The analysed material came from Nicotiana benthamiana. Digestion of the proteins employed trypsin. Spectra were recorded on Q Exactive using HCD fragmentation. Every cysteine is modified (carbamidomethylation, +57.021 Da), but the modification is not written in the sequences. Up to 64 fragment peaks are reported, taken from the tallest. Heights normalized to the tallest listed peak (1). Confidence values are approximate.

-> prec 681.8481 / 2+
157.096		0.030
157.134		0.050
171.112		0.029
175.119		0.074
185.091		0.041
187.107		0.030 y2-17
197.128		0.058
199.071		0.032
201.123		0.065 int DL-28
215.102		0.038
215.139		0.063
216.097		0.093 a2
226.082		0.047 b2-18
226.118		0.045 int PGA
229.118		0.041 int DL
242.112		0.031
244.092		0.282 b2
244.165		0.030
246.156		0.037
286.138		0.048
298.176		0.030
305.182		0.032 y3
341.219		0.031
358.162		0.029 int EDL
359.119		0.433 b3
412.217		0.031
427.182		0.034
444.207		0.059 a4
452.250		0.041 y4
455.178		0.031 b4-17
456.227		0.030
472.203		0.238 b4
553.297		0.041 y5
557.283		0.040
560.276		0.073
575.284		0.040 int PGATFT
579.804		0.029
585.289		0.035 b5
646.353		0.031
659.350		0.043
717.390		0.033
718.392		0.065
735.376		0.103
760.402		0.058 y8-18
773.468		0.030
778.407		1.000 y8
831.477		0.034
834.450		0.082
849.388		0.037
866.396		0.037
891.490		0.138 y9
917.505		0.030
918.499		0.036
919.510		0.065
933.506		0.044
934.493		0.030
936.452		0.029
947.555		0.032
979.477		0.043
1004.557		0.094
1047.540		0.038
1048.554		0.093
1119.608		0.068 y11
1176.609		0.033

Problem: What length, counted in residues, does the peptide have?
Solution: The peptide is 13 residues long.

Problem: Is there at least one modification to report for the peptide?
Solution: No.

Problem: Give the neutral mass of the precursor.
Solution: Neutral mass: 1361.682 Da; formula: (m/z − 1.00728) × 2.

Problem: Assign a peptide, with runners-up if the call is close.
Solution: NEDLIPGATFTGK
Reliability: 0.99

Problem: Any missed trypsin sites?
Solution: No missed sites.

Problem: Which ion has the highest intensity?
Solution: That peak, m/z 778.407, is y8: the last 8 residues (PGATFTGK), charge 1+.

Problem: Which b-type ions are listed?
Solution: b2, b3, b4 and b5.

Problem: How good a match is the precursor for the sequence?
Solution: The computed m/z is 681.8486; the error is therefore -0.8 ppm.